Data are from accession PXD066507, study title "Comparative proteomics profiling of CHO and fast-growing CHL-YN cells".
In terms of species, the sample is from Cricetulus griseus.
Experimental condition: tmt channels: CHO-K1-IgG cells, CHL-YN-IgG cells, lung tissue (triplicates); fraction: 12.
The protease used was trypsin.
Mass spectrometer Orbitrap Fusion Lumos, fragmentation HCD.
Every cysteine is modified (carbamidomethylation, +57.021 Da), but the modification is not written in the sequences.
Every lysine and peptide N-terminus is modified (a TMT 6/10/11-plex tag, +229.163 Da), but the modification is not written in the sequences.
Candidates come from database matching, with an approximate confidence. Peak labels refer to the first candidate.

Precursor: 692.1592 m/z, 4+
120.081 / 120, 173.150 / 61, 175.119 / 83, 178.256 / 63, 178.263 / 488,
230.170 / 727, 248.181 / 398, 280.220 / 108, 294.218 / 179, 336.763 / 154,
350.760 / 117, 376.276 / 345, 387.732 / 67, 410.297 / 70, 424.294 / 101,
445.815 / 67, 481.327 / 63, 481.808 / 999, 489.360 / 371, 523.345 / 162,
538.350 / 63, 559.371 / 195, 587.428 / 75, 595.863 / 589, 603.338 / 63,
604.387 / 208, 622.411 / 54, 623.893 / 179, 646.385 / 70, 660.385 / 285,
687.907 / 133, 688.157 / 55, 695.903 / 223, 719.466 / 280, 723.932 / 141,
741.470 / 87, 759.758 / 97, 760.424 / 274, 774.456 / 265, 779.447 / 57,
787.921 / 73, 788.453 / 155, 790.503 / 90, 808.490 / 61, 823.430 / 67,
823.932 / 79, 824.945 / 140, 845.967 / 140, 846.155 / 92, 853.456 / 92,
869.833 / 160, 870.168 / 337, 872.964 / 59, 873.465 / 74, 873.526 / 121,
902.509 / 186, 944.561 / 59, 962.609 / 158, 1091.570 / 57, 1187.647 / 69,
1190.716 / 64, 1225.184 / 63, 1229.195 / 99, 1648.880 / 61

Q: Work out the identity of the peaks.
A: 376.276: y1 +K | 489.360: y2 +L | 604.387: y3 +D | 481.327: y4^2 +K | 559.371: y6^2 +GV | 623.893: y7^2 +E | 723.932: y9^2 +AE | 788.453: y10^2 +E | 845.967: y11^2 +D | 902.509: y12^2 +I | 587.428: b1 +K | 294.218: b1^2 | 350.760: b2^2 +I | 424.294: b3^2 +F | 962.609: b4 +D | 481.808: b4^2 | 538.350: b5^2 +I | 1190.716: b6 +D | 595.863: b6^2 | 660.385: b7^2 +E | 695.903: b8^2 +A | 760.424: b9^2 +E | 1648.880: b10 +E | 824.945: b10^2 | 853.456: b11^2 +G | 759.758: b14^3 +VKD | 779.447: y10-H2O^2 | 687.907: p-NH3^4 | 120.081: imm. F | 230.170: cleaved tag | 688.157: p-NH3^4 iso1

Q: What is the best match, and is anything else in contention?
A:
  KIFDIDEAEEGVKDLK, 99%

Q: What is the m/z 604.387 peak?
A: The peak at m/z 604.387 is y3: the last 3 residues (DLK), charge 1+.

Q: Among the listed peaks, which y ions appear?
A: y1, y2, y3, y4, y6, y7, y9, y10, y11 and y12.

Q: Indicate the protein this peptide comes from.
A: Eukaryotic translation initiation factor 2 subunit 2 (Eif2s2, A0A8C2QCM5), residues 89 to 104; number of other genes with the same peptide: 1.

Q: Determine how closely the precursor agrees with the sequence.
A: The theoretical value, m/z 692.1581, yields a relative error of +1.6 ppm.